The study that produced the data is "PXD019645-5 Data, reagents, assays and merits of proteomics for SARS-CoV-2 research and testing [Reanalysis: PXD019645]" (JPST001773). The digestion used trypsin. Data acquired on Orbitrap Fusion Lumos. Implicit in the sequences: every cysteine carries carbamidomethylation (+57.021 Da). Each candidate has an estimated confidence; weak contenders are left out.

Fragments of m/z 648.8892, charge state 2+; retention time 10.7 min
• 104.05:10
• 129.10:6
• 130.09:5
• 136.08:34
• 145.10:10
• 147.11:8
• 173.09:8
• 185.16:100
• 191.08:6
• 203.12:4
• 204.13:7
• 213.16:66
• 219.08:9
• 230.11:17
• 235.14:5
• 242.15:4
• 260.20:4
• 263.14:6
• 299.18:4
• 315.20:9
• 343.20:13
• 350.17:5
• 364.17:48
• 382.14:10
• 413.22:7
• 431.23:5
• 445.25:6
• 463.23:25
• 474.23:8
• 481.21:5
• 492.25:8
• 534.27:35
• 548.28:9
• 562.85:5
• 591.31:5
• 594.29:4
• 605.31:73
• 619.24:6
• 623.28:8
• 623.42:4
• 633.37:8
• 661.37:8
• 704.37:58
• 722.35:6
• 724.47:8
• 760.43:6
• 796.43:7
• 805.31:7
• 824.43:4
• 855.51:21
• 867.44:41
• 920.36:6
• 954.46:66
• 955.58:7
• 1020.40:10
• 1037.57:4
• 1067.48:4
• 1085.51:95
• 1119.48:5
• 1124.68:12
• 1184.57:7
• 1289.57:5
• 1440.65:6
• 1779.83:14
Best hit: TAGLVMTHLILK
Assignment confidence: 90%
Modified residues: none
Chemical formula: C59H105N15O15S
Calculated mass: 1295.7635 Da
Precursor error: +0.2 ppm
Matched intensity: 14%
Backbone bonds with an ion: 8 of 11
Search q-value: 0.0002
Observed mass: 1295.764 Da
Order not shown by the fragments: T1-A2, H8-I10
Fragment ions:
• 104.05:10 = imm. M
• 129.10:6 = y1-H2O
• 130.09:5 = y1-NH3
• 136.08:34 = ?
• 145.10:10 = a2
• 147.11:8 = y1
• 173.09:8 = b2
• 185.16:100 = ?
• 191.08:6 = ?
• 203.12:4 = ?
• 204.13:7 = ?
• 213.16:66 = ?
• 219.08:9 = ?
• 230.11:17 = b3
• 235.14:5 = ?
• 242.15:4 = ?
• 260.20:4 = y2
• 263.14:6 = ?
• 299.18:4 = ?
• 315.20:9 = a4
• 343.20:13 = b4
• 350.17:5 = ?
• 364.17:48 = ?
• 382.14:10 = ?
• 413.22:7 = ?
• 431.23:5 = ?
• 445.25:6 = ?
• 463.23:25 = ?
• 474.23:8 = ?
• 481.21:5 = ?
• 492.25:8 = ?
• 534.27:35 = ?
• 548.28:9 = ?
• 562.85:5 = y10++
• 591.31:5 = ?
• 594.29:4 = ?
• 605.31:73 = ?
• 619.24:6 = ?
• 623.28:8 = ?
• 623.42:4 = y5
• 633.37:8 = ?
• 661.37:8 = ?
• 704.37:58 = ?
• 722.35:6 = ?
• 724.47:8 = y6
• 760.43:6 = ?
• 796.43:7 = ?
• 805.31:7 = ?
• 824.43:4 = ?
• 855.51:21 = y7
• 867.44:41 = ?
• 920.36:6 = ?
• 954.46:66 = ?
• 955.58:7 = ?
• 1020.40:10 = ?
• 1037.57:4 = b10
• 1067.48:4 = ?
• 1085.51:95 = ?
• 1119.48:5 = ?
• 1124.68:12 = y10
• 1184.57:7 = ?
• 1289.57:5 = ?
• 1440.65:6 = ?
• 1779.83:14 = ?